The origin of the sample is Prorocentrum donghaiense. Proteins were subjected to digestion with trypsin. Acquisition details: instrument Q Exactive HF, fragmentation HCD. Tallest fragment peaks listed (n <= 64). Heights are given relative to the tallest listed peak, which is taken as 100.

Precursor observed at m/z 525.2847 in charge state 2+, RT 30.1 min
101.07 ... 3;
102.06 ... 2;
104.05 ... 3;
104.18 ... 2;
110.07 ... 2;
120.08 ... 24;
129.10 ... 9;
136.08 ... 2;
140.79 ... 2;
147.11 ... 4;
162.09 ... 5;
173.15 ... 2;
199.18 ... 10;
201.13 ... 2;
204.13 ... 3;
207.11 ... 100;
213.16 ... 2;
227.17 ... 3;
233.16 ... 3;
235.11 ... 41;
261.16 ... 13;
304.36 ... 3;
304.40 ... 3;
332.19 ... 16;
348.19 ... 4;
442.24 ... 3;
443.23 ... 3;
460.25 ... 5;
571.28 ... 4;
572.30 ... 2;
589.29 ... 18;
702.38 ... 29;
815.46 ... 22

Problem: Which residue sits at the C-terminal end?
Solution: Lysine, symbol K.

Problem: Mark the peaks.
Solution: y1 +K (147.11); y2 +G (204.13); y3 +G (261.16); y4 +A (332.19); y5 +Q (460.25); y6 +E (589.29); y7 +L (702.38); y8 +L (815.46); b2 +SF (235.11); b3 +L (348.19); y1-H2O (129.10); y5-NH3 (443.23); y6-H2O (571.28); b5-H2O (572.30); a2 (207.11); internal LL-CO (199.18); internal LL (227.17); Q immonium (101.07); E immonium (102.06); F immonium (120.08)

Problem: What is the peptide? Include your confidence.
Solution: {"SFLLEQAGGK": "99%"}

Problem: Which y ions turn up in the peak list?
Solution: y1, y2, y3, y4, y5, y6, y7 and y8.